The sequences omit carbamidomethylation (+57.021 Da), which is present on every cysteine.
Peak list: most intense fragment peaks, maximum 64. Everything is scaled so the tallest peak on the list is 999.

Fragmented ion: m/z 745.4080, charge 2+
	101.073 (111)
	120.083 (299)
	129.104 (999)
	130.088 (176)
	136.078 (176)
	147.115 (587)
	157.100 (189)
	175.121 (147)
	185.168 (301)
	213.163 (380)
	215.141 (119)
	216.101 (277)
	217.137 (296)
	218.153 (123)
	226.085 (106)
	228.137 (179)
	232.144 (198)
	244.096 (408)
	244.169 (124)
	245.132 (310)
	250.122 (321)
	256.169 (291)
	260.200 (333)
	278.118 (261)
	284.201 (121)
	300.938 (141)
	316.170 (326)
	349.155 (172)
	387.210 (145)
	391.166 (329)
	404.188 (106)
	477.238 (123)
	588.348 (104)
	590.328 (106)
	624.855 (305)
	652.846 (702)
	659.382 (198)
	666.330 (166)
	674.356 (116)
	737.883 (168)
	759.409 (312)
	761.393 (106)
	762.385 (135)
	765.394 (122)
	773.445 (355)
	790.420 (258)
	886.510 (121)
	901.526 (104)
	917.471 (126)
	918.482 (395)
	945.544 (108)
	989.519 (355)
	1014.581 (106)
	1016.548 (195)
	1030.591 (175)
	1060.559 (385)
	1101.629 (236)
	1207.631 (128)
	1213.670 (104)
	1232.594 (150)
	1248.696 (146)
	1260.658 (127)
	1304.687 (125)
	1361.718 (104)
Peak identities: [(147.115, "y1 +K"), (477.238, "y4 +TND"), (1260.658, "y10"), (1361.718, "y11 +T"), (130.088, "y1-NH3")]
Leading candidate: KTWELLEITNDK [highly likely]
PTMs: none
Theoretical neutral mass: 1488.7824 Da
Mass error: +12.8 ppm
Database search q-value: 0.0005

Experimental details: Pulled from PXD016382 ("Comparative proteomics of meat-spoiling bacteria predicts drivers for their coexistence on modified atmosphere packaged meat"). Sample conditions: material: bacterial cells; medium: meat simulation medium; time: exponential growth phase. Digestion enzyme: trypsin. The instrument was Q Exactive HF-X, and the fragmentation method was HCD.